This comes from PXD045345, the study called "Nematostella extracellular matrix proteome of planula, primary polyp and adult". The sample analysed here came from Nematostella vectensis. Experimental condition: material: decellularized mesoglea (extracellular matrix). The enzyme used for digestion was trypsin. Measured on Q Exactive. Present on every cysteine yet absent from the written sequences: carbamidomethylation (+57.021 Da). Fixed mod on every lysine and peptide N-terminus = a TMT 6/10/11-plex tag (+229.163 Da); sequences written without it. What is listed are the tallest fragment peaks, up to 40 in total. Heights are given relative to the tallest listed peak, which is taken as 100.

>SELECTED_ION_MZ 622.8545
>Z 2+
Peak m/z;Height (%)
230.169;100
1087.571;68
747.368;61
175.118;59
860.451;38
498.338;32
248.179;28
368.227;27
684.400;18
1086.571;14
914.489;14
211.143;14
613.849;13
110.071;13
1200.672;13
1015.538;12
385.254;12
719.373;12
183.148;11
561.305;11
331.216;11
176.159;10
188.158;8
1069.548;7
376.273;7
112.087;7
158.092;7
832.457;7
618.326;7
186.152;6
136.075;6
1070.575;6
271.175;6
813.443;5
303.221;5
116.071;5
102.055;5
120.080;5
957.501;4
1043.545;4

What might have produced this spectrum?
TTEGELPLR
ID confidence: confident, 99%

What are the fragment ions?
175.118 y1, 385.254 y3, 498.338 y4, 684.400 y6, 813.443 y7, 914.489 y8, 331.216 b1, 561.305 b3, 618.326 b4, 747.368 b5, 860.451 b6, 957.501 b7, 158.092 y1-NH3, 271.175 y2-NH3, 368.227 y3-NH3, 303.221 a1, 719.373 a5, 832.457 a6, 613.849 prec-H2O++, 183.148 LP-CO internal, 211.143 LP internal, 102.055 Imm-E, 112.087 Imm-R-NH3, 230.169 intact tag

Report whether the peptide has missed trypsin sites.
Missed sites: 0.